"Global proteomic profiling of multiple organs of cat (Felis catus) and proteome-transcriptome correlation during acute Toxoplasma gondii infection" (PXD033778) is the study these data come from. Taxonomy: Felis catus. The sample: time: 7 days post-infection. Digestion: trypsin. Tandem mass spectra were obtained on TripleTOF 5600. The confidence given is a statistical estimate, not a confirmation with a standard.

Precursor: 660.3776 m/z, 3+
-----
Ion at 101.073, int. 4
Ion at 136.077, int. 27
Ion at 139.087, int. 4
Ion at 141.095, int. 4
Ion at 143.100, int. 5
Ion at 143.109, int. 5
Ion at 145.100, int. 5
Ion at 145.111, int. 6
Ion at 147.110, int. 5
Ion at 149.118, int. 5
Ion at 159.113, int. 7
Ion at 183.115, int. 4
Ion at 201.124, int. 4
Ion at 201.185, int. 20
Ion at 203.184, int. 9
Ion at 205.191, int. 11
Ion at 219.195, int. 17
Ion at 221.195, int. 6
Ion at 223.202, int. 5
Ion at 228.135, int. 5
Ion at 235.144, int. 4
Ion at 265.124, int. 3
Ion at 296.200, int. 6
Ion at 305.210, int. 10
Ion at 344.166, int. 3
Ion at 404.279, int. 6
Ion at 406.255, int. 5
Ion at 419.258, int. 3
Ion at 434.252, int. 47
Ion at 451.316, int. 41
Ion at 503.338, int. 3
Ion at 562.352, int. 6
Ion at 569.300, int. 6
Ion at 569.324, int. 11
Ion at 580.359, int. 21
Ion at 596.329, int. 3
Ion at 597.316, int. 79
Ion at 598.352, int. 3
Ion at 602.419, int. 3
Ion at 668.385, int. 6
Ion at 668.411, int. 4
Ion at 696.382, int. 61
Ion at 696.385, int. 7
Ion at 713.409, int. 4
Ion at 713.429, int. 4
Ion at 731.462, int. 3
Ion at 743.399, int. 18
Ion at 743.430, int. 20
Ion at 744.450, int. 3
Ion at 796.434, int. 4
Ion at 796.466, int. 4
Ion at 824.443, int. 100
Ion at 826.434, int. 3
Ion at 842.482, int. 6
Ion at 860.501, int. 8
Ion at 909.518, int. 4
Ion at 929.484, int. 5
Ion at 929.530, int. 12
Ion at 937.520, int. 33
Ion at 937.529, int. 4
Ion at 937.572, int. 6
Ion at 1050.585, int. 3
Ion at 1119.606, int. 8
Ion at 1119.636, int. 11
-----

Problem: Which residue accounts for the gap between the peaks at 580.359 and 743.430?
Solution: Measured gap 163.071 versus residue mass 163.063: a match to tyrosine (Y).

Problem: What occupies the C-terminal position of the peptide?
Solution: That is lysine (K).

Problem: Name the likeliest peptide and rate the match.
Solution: (itraq8)-EYVQLISVYEK(itraq8)
How sure: 0.99

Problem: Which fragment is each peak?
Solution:
y1 451.316
y2 580.359
y3 743.430
y4 842.482
y5 929.530
b1 434.252
b2 597.316
b3 696.385
b4 824.443
b5 937.529
y2-H2O 562.352
b7-H2O 1119.636
a1 406.255
a2 569.324
a3 668.385
IS internal 201.124
VQ internal 228.135
imm Y 136.077
intact tag 305.210

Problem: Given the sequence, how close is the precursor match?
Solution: The error is -6.4 ppm relative to the theoretical m/z of 660.3818.

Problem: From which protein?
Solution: Olfactomedin-like domain-containing protein (OLFM4, A0ABI7YQ45), residues 116 to 126.